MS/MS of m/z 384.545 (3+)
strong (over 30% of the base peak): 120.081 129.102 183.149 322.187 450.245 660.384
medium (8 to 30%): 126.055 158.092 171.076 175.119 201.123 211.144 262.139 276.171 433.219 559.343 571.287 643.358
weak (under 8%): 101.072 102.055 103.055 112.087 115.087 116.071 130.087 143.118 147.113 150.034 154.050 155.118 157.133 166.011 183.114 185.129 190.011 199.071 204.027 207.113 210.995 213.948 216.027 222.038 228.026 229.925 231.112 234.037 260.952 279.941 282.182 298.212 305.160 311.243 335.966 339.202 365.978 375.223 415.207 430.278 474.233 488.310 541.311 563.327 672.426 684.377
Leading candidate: ESFKPIQFR
Match probability: 99%
Modifications: none; Calculated mass: 1150.6135 Da; Share of listed intensity explained: 39%; Cleavages seen: 5 of 8; Source protein: Putative acyl-CoA thioesterase YneP (yneP, Q45061); Location: 115-123; Protein's organism: Bacillus subtilis; Order not fixed by the main ion series: E1-K4
Explained peaks:
immonium F 120.081
y5 660.384
y3 450.245
y2 322.187
y1 175.119
y3-17 433.219
b5-18 571.287
y1-17 158.092
y5-17 643.358
immonium Q 101.072
a1 102.055
y4 563.327
b2-18 199.071
y2-17 305.160
immonium R-17 112.087
b6-18 684.377
int(PIQ) 339.202
b4-18 474.233

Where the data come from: Organism: Bacillus subtilis subsp. subtilis str. 168. Conditions of this sample: strain: 168. The digesting enzyme was trypsin. The experiment used Q Exactive as its mass spectrometer.